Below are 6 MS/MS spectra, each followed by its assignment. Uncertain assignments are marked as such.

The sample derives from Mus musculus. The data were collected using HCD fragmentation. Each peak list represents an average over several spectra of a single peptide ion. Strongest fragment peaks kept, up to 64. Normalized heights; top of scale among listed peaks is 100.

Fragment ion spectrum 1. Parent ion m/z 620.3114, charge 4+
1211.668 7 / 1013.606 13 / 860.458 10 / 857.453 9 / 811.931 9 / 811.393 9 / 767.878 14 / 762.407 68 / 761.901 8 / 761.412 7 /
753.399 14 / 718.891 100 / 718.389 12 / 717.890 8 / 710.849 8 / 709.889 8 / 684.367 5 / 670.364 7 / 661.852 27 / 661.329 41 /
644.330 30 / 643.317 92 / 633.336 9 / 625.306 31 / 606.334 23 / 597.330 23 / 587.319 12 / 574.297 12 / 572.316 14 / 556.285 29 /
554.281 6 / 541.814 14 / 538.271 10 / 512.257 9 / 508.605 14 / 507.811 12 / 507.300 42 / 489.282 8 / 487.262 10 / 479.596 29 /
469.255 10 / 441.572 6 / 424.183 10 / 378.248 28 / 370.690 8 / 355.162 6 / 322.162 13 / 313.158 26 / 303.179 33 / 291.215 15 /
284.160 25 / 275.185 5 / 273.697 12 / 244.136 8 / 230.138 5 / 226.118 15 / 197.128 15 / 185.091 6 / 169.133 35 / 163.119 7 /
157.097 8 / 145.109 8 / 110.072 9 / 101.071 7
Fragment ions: 291.215 is y1 +K[+144.1021]; 378.248 is y2 +S; 507.300 is y3 +E; 1013.606 is y6 +PK[+144.1021]H; 767.878 is y10²⁺; 512.257 is y10³⁺; 811.393 is y11²⁺ +S; 303.179 is b2 +[+144.1021]-GT; 487.262 is b4 +PS; 574.297 is b5 +S; 661.329 is b6 +S; 857.453 is b8 +PV; 489.282 is y3-H2O; 541.814 is y7-H3PO4²⁺; 1211.668 is y8-H3PO4; 606.334 is y8-H3PO4²⁺; 670.364 is y9-H3PO4²⁺; 710.849 is y9-NH3²⁺; 718.891 is y10-H3PO4²⁺; 762.407 is y11-H3PO4²⁺; 811.931 is y12-H3PO4²⁺; 860.458 is y13-H3PO4²⁺; 469.255 is b4-H2O; 556.285 is b5-H2O; 643.317 is b6-H2O; 275.185 is a2; 633.336 is a6; 157.097 is int. PS-CO; 169.133 is int. PV-CO; 185.091 is int. PS; 197.128 is int. PV; 226.118 is int. PQ; 284.160 is int. SPV; 355.162 is int. PQE; 101.071 is Q immonium; 110.072 is H immonium; 145.109 is whole tag; 644.330 is b6-H2O M+1
Proposed peptide: [+144.1021]-GTPSSSPVSPQES[+79.9663]PK[+144.1021]HESK[+144.1021] (confident, 99%)
PTMs: an iTRAQ 4-plex tag on the N-terminus, phosphorylation on S13, an iTRAQ 4-plex tag on K15 and an iTRAQ 4-plex tag on K19; Bonds covered: 10 of 18; Protein: Sorbin and SH3 domain-containing protein 1 (Sorbs1, Q62417); Order not shown by the fragments: G1-T2, P3-S4, P7-V8, P10-S13, P14-H16

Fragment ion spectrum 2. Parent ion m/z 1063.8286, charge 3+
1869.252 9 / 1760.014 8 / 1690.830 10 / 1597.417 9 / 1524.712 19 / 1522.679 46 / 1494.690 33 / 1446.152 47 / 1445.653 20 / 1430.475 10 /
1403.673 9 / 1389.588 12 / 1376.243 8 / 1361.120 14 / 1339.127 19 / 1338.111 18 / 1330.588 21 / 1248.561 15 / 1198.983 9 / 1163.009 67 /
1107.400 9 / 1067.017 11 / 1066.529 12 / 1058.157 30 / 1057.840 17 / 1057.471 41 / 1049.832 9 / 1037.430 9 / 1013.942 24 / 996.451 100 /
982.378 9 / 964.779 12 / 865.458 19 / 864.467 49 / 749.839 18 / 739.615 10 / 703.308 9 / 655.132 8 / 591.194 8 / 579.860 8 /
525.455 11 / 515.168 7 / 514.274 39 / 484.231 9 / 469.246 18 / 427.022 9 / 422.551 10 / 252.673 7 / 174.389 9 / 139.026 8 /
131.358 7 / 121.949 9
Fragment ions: 1446.152 is y20²⁺; 1494.690 is y21²⁺ +P; 514.274 is b4; 1445.653 is y21-H3PO4²⁺; 1057.840 is p-H2O³⁺; 1058.157 is p-NH3³⁺
Proposed peptide: [+144.1021]-GPSQC[+57.0215]PLC[+57.0215]K[+144.1021]NEIT[+79.9663]K[+144.1021]RS[+79.9663]LQGS[+79.9663]TR (doubtful, 20%); alternatively [+144.1021]-GPSQC[+57.0215]PLC[+57.0215]K[+144.1021]NEITK[+144.1021]RS[+79.9663]LQGS[+79.9663]T[+79.9663]R (doubtful, 20%); alternatively [+144.1021]-GPSQC[+57.0215]PLC[+57.0215]K[+144.1021]NEIT[+79.9663]K[+144.1021]RSLQGS[+79.9663]T[+79.9663]R (doubtful, 5%)
Too few site-determining ions to place the modification firmly.

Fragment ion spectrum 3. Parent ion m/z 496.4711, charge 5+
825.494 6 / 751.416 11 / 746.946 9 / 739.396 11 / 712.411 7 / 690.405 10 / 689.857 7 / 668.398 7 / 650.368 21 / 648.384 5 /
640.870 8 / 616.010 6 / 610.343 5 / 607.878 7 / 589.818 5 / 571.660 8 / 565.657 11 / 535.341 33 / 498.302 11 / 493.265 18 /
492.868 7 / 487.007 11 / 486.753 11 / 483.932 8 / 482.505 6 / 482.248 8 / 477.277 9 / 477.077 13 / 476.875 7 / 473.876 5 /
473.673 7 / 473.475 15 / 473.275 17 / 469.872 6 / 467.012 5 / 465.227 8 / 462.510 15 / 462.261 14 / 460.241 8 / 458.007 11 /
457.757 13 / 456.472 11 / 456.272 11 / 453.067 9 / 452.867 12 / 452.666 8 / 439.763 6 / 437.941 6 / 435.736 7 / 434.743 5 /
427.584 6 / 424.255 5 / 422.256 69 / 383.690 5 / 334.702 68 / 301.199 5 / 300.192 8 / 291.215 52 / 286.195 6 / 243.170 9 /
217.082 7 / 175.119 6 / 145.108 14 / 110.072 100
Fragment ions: 291.215 is y1 +K[+144.1021]; 422.256 is y2 +M; 535.341 is y3 +I; 650.368 is y4 +D; 751.416 is y5 +T; 571.660 is y12³⁺; 243.170 is b3²⁺ +[+144.1021]-ALR; 300.192 is b4²⁺ +N; 383.690 is b5²⁺ +S[+79.9663]; 689.857 is b9²⁺; 460.241 is b9³⁺; 739.396 is b10²⁺ +V; 493.265 is b10³⁺; 435.736 is y6-H2O²⁺; 668.398 is b5-H3PO4; 334.702 is b5-H3PO4²⁺; 640.870 is b9-H3PO4²⁺; 690.405 is b10-H3PO4²⁺; 746.946 is b11-H3PO4²⁺; 476.875 is p-H3PO4⁵⁺; 492.868 is p-H2O⁵⁺; 217.082 is int. TD; 712.411 is int. PK[+144.1021]NEV; 825.494 is int. PK[+144.1021]NEVL; 110.072 is H immonium; 145.108 is whole tag; 477.077 is p-H3PO4⁵⁺ M+1; 477.277 is p-H3PO4⁵⁺ M+2
Proposed peptide: [+144.1021]-ALRNS[+79.9663]PK[+144.1021]NEVLHTDIMK[+144.1021] (confident, 99%)
PTMs: an iTRAQ 4-plex tag on the N-terminus, phosphorylation on S5, an iTRAQ 4-plex tag on K7 and an iTRAQ 4-plex tag on K17; Bonds covered: 10 of 16; Protein: BRD4-interacting chromatin-remodeling complex-associated protein-like (Bicral, Q8CHH5); Order not shown by the fragments: A1-R3, P6-E9, L11-H12

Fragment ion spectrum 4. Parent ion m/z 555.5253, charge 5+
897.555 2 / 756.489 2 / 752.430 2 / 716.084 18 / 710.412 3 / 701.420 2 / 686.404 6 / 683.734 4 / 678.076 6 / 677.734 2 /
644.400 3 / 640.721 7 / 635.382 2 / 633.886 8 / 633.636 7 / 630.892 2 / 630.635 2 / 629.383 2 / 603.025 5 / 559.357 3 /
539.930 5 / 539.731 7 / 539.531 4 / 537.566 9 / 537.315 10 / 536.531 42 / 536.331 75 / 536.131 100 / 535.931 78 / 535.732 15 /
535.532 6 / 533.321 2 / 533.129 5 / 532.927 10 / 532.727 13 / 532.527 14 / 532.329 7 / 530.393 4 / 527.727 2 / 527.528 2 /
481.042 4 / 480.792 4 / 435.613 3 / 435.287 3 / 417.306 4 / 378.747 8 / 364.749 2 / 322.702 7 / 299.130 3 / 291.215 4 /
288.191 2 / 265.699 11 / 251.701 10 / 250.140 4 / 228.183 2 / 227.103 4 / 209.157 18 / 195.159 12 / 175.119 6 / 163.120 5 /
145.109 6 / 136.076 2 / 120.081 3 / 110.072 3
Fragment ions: 175.119 is y1 +R; 288.191 is y3²⁺ +QK[+144.1021]; 417.306 is b1 +[+144.1021]-K[+144.1021]; 209.157 is b1²⁺; 530.393 is b2 +I; 265.699 is b2²⁺; 756.489 is b4 +PE; 378.747 is b4²⁺; 435.287 is b5²⁺ +L; 435.613 is b7³⁺ +YK[+144.1021]; 678.076 is b13³⁺; 644.400 is y4-H3PO4; 322.702 is y4-H3PO4²⁺; 686.404 is y10-H3PO4²⁺; 535.931 is p-H3PO4⁵⁺; 533.321 is int. YK[+144.1021]P; 120.081 is F immonium; 136.076 is Y immonium; 145.109 is whole tag; 536.131 is p-H3PO4⁵⁺ M+1; 536.331 is p-H3PO4⁵⁺ M+2; 536.531 is p-H3PO4⁵⁺ M+3
Proposed peptide: [+144.1021]-K[+144.1021]IPELYK[+144.1021]PIFRVDS[+79.9663]QK[+144.1021]R (confident, 98%)
PTMs: an iTRAQ 4-plex tag on the N-terminus, an iTRAQ 4-plex tag on K1, an iTRAQ 4-plex tag on K7, phosphorylation on S14 and an iTRAQ 4-plex tag on K16; Bonds covered: 8 of 16; Protein: Dedicator of cytokinesis protein 8 (Dock8, Q8C147); Order not shown by the fragments: P3-E4, Y6-K7, P8-D13, Q15-K16

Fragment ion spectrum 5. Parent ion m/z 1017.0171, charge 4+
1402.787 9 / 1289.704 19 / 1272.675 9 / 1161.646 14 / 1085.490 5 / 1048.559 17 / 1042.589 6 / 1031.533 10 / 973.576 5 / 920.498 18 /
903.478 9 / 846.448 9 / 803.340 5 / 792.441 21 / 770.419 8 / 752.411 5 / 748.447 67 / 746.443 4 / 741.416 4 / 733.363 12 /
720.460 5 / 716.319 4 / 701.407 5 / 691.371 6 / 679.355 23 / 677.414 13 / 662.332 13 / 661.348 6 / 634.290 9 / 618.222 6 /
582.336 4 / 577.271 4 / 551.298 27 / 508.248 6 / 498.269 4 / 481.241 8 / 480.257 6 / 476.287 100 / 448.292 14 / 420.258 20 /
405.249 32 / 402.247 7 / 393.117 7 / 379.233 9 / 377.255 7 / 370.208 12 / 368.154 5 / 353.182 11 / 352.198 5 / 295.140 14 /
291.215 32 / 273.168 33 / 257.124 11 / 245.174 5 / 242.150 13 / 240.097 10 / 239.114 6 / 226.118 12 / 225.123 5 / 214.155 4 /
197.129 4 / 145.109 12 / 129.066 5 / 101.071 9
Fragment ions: 291.215 is y1 +K[+144.1021]; 420.258 is y2 +E; 551.298 is y3 +M; 679.355 is y4 +Q; 792.441 is y5 +L; 920.498 is y6 +Q; 1048.559 is y7 +Q; 1161.646 is y8 +L; 1289.704 is y9 +Q; 1402.787 is y10 +I; 273.168 is b1 +[+144.1021]-Q; 677.414 is b5; 748.447 is b6 +A; 402.247 is y2-H2O; 661.348 is y4-H2O; 662.332 is y4-NH3; 903.478 is y6-NH3; 1031.533 is y7-NH3; 1272.675 is y9-NH3; 1042.589 is b9-H3PO4; 245.174 is a1; 720.460 is a6; 214.155 is int. QI-CO; 226.118 is int. PQ; 242.150 is int. QI; 257.124 is int. QQ; 370.208 is int. QQI; 379.233 is int. PPLA; 393.117 is int. PQS[+79.9663]; 405.249 is int. PPPL; 476.287 is int. PPPLA; 498.269 is int. QQQI; 618.222 is int. PQS[+79.9663]PQ; 101.071 is Q immonium; 145.109 is whole tag
Proposed peptide: [+144.1021]-QPPPLAPQS[+79.9663]PQGGVLGGGSSNQQQQIQLQQLQMEK[+144.1021] (leaning, 80%); alternatively [+144.1021]-QPPPLAPQSPQGGVLGGGS[+79.9663]SNQQQQIQLQQLQMEK[+144.1021] (doubtful, 5%); alternatively [+144.1021]-QPPPLAPQSPQGGVLGGGSS[+79.9663]NQQQQIQLQQLQMEK[+144.1021] (doubtful, 5%)
Too few site-determining ions to place the modification firmly.
Protein: Transcriptional coactivator YAP1 (Yap1, P46938)

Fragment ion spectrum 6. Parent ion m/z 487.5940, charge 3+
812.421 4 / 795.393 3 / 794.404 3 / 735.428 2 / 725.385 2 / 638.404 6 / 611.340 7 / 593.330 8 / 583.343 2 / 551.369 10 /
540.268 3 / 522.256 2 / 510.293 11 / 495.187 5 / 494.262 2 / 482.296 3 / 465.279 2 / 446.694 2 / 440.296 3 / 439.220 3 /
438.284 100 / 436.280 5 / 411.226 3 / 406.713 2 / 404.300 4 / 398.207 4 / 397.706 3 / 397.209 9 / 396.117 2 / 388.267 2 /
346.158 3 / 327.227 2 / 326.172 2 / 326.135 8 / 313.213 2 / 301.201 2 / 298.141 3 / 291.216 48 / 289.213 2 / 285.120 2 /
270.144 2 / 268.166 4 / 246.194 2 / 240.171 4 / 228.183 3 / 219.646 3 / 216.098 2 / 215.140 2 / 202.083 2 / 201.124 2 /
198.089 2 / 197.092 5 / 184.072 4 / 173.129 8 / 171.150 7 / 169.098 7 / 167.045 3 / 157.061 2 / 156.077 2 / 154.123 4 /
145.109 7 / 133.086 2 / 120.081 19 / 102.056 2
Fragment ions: 291.216 is y1 +K[+144.1021]; 404.300 is y2 +I; 725.385 is y5 +SSM[+15.9949]; 812.421 is y6 +S; 406.713 is y6²⁺; 326.135 is b1 +[+144.1021]-T[+79.9663]; 794.404 is y6-H2O; 795.393 is y6-NH3; 397.706 is y6-H2O²⁺; 398.207 is y6-NH3²⁺; 438.284 is b3-H3PO4; 551.369 is b4-H3PO4; 638.404 is b5-H3PO4; 173.129 is int. IS-CO; 201.124 is int. IS; 145.109 is whole tag
Proposed peptide: [+144.1021]-T[+79.9663]PLISSSM[+15.9949]IK[+144.1021] (confident, 99%)
PTMs: an iTRAQ 4-plex tag on the N-terminus, phosphorylation on T1, oxidation on M8 and an iTRAQ 4-plex tag on K10; Bonds covered: 5 of 9; Protein: Nuclear factor of activated T-cells 5 (Nfat5, Q9WV30); Order not shown by the fragments: P2-I4, S6-M8